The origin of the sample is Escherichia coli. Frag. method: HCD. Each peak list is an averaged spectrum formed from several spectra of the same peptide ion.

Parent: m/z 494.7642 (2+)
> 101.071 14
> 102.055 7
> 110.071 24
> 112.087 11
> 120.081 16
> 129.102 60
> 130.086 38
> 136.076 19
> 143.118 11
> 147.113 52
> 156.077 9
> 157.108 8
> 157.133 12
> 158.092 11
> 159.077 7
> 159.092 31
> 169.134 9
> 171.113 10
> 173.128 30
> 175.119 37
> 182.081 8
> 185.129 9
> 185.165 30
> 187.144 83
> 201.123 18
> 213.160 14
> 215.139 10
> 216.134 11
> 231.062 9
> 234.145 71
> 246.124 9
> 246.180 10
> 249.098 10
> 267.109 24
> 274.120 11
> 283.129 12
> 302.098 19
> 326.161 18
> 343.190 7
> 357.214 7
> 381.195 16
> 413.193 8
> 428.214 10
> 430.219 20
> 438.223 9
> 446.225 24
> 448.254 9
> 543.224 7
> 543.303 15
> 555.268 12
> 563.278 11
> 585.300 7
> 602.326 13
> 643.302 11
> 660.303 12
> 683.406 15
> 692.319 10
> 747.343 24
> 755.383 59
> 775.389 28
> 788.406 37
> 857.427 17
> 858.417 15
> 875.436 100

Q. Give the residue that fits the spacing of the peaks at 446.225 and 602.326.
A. The separation is 156.101, consistent with arginine (R) at residue mass 156.101.

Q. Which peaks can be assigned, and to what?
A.
mz,ion
875.436,y7
234.145,y2
129.102,y1-H2O
755.383,b6
147.113,y1
130.086,y1-NH3
788.406,y6
159.092,immonium W
173.128,a2
446.225,y4
430.219,internal SWR
201.123,b2
857.427,y7-H2O
858.417,y7-NH3
543.303,b4
602.326,y5
555.268,internal WRPD
216.134,y2-H2O
274.120,internal SW
112.087,immonium R-NH3
428.214,y4-H2O
246.124,internal SW-CO
438.223,y7++
585.300,y5-NH3
343.190,internal WR

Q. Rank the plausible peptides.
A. LSWRPDSK (confidence 0.99)

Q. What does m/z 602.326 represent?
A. m/z 602.326 is labelled y5, which refers to the last 5 residues (RPDSK), charge 1+.

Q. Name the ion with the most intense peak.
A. Ion: y7. m/z: 875.436. Corresponds to the last 7 residues (SWRPDSK), charge 1+.

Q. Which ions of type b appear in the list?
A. b2, b4 and b6.